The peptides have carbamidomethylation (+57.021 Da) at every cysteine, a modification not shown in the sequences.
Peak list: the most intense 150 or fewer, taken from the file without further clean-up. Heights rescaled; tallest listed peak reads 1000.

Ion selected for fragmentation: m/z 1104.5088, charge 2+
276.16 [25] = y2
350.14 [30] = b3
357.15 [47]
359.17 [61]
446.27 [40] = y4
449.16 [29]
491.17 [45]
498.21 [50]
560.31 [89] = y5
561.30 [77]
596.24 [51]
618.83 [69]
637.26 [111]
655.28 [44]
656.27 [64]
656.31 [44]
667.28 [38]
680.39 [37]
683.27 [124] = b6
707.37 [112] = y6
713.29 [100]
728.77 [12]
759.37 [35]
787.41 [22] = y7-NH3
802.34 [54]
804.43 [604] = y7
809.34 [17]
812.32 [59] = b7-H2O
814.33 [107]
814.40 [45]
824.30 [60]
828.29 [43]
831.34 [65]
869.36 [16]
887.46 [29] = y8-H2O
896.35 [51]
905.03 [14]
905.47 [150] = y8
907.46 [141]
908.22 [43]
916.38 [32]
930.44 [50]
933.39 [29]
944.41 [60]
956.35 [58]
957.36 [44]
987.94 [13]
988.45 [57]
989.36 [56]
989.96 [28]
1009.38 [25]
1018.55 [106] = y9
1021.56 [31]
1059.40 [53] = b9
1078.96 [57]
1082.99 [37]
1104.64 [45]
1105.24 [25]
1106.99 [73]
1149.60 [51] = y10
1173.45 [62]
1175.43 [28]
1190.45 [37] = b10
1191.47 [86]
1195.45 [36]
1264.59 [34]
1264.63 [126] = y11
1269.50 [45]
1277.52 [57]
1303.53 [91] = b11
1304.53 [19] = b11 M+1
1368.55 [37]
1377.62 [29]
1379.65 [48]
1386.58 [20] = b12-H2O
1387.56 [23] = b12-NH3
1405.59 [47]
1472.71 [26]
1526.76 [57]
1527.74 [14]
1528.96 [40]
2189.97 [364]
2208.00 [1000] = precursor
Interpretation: AYDEGFFNDMITPFNGLEK
Match probability: 99%
Not ruled out: nothing close
Mods: none
Molecular formula: C101H142N22O32S
Theoretical neutral mass: 2206.9881 Da
Explained intensity: 46%
Backbone bonds with an ion: 11 of 18
Neutral mass: 2207.003 Da
Order taken from the database: A1-D3, E4-F6, F7-N8, G16-L17, E18-K19

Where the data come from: Sample organism: Flavobacterium johnsoniae. Experimental condition: medium: CYE medium. Proteolytic enzyme: trypsin. Note that the instrument was timsTOF Pro.